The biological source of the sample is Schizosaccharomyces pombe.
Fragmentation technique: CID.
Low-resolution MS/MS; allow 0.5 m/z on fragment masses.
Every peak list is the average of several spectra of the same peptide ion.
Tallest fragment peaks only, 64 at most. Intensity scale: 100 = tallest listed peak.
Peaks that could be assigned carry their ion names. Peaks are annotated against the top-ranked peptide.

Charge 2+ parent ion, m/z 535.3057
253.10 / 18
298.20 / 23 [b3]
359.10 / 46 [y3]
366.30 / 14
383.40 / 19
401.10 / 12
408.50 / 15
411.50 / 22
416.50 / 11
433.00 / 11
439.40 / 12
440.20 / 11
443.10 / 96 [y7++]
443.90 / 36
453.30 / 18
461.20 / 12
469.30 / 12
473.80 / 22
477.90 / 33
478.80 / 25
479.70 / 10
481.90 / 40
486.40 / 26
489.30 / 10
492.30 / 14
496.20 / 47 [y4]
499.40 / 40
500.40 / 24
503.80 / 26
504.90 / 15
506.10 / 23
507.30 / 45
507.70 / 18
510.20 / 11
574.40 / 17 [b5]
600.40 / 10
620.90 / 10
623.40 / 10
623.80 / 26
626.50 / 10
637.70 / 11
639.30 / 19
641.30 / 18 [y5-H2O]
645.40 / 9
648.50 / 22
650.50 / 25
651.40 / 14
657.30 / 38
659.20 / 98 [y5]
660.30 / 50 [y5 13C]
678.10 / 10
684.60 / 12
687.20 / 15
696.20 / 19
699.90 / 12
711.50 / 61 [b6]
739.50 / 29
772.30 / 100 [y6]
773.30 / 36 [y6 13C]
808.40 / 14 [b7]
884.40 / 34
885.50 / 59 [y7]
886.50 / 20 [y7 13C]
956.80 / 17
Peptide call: LAILYHPDK
Confidence: 0.99
Share of listed intensity explained: 42%; Cleavages seen: 6 of 8; Protein match: Uncharacterized J domain-containing protein C3E7.11c (SPBC3E7.11c, O59731); Protein's organism: Schizosaccharomyces pombe; Order taken from the database: L1-A2, D8-K9